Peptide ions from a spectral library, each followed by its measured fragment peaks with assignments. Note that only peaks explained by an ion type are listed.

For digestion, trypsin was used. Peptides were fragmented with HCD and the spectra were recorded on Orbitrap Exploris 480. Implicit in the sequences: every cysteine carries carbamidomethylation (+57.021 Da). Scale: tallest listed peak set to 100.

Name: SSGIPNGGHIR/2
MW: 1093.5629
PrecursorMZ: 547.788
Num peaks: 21
147.078 2 a2
157.062 3 b2-H2O
175.073 3 b2
175.120 4 y1
212.105 2 PN internal
214.083 26 b3-H2O
232.094 20 b3
288.204 1 y2
317.184 15 a4
345.178 2 b4
367.193 5 y7-NH3^2
375.706 22 y7^2
463.208 2 PNGGH internal
482.289 1 y4
539.308 6 y5
576.293 2 PNGGHI internal
636.324 2 y6-NH3
653.352 9 y6
733.379 7 y7-NH3
750.406 100 y7
920.512 3 y9
Estimated probability: 0.99